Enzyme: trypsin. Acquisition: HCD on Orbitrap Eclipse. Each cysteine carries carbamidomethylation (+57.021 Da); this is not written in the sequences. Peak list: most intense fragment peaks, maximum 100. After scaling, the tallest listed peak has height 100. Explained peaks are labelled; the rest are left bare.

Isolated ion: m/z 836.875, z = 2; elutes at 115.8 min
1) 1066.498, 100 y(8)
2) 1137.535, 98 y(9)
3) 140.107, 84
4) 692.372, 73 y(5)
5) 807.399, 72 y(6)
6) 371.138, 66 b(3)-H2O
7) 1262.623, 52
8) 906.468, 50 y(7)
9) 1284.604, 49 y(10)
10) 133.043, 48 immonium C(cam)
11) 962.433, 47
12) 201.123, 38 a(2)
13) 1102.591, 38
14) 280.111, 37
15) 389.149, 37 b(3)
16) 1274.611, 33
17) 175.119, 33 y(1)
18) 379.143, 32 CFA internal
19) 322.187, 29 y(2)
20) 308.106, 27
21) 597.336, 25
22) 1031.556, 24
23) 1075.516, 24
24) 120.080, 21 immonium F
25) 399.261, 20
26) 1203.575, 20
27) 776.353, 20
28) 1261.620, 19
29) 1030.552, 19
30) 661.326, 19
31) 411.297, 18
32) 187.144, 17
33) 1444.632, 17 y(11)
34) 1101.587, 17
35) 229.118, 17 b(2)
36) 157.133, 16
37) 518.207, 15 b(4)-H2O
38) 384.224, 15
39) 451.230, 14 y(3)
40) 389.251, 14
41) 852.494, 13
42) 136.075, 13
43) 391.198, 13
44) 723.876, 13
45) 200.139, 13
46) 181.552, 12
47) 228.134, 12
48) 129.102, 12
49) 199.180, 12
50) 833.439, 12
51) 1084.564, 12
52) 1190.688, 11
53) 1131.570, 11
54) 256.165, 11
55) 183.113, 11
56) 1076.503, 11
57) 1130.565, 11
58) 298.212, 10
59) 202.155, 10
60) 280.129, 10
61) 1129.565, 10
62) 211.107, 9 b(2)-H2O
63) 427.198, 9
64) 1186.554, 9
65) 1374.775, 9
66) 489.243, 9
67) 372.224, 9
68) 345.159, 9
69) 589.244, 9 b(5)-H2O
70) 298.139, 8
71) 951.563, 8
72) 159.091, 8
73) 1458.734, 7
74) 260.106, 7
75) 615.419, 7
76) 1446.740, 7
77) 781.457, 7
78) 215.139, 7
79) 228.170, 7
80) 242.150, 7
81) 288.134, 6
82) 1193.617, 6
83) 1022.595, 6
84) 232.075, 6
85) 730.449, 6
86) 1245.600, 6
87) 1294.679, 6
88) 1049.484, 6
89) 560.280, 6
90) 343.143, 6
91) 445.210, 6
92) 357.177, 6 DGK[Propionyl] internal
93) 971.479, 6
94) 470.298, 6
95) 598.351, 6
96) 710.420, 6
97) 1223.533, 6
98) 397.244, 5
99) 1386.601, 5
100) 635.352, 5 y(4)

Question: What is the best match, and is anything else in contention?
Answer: EVCFACVDGK[Propionyl]EFR
Probability correct: 0.90
Other possibilities: none

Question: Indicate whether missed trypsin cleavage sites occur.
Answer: None present.

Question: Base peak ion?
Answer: The ion y(8) gives the peak at m/z 1066.498; it corresponds to the last 8 residues (CVDGKEFR), charge 1+.

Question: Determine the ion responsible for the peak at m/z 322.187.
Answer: The identity of the m/z 322.187 peak is y(2): the last 2 residues (FR), charge 1+.

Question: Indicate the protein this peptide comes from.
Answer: Clathrin heavy chain 1 (CLTC, Q00610, Homo sapiens), residues 1255 to 1267.